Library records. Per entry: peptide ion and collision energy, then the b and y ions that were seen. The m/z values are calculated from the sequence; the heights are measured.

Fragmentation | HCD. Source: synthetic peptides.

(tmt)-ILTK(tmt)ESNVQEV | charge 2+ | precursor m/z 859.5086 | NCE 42
118.086,11 [y1]
247.129,1 [y2]
343.254,87 [b1]
375.187,2 [y3]
456.338,45 [b2]
522.347,25 [b5^2]
557.386,24 [b3]
565.863,30 [b6^2]
622.884,100 [b7^2]
672.419,20 [b8^2]
688.385,5 [y10^2]
736.448,12 [b9^2]
800.969,3 [b10^2]
914.644,3 [b4]
1244.761,8 [b7]
1262.679,2 [y9]
1375.763,2 [y10]

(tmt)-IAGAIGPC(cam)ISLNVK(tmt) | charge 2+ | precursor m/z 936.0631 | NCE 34
343.254,63 [b1]
376.276,62 [y1]
414.291,44 [b2]
471.313,33 [b3]
475.344,26 [y2]
542.350,100 [b4]
580.339,4 [y8^2]
589.387,38 [y3]
608.850,3 [y9^2]
655.434,92 [b5]
665.392,2 [y10^2]
702.471,17 [y4]
712.456,43 [b6]
764.940,1 [y13^2]
789.503,35 [y5]
902.587,9 [y6]
969.539,10 [b8]
1062.618,4 [y7]
1082.623,10 [b9]
1159.671,27 [y8]
1169.655,8 [b10]
1216.692,78 [y9]
1282.739,6 [b11]
1329.776,19 [y10]
1396.782,9 [b12]
1400.813,6 [y11]
1457.835,15 [y12]
1495.850,8 [b13]
1528.872,19 [y13]

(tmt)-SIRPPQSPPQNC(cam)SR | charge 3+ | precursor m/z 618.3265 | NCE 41
175.119,52 [y1]
262.151,9 [y2]
293.697,11 [b3^2]
317.202,28 [b1]
381.172,20 [y6^2]
390.750,5 [b5^2]
422.182,9 [y3]
429.698,40 [y7^2]
430.286,35 [b2]
454.779,25 [b6^2]
498.295,88 [b7^2]
536.225,17 [y4]
546.822,11 [b8^2]
586.387,8 [b3]
595.348,9 [b9^2]
634.296,23 [y11^2]
659.377,38 [b10^2]
664.283,11 [y5]
712.347,5 [y12^2]
716.399,29 [b11^2]
761.336,75 [y6]
768.889,5 [y13^2]
858.389,100 [y7]
908.552,5 [b6]
945.421,45 [y8]
995.584,11 [b7]
1073.479,8 [y9]
1170.532,14 [y10]
1267.585,45 [y11]

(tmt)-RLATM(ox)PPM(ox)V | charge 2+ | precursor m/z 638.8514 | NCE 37
118.086,1 [y1]
265.122,7 [y2]
336.224,10 [b4^2]
362.174,41 [y3]
386.271,16 [b1]
409.741,87 [b5^2]
458.268,76 [b6^2]
459.227,100 [y4]
499.355,3 [b2]
506.794,26 [b7^2]
570.393,10 [b3]
580.312,24 [b8^2]
671.440,23 [b4]
818.476,51 [b5]

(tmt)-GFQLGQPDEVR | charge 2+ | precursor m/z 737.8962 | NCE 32
175.119,58 [y1]
274.187,100 [y2]
287.192,17 [b1]
403.230,75 [y3]
434.260,25 [b2]
562.319,42 [b3]
615.310,25 [y5]
675.403,25 [b4]
732.424,25 [b5]
800.390,25 [y7]
860.483,67 [b6]
913.474,17 [y8]
1072.562,25 [b8]
1201.605,17 [b9]

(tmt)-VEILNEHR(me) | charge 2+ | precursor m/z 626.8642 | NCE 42
189.135,100 [y1]
326.194,55 [y2]
329.239,27 [b1]
455.236,3 [y3]
458.281,71 [b2]
569.279,3 [y4]
571.365,41 [b3]
682.363,5 [y5]
684.449,26 [b4]
795.447,6 [y6]
798.492,32 [b5]
924.490,9 [y7]
927.535,22 [b6]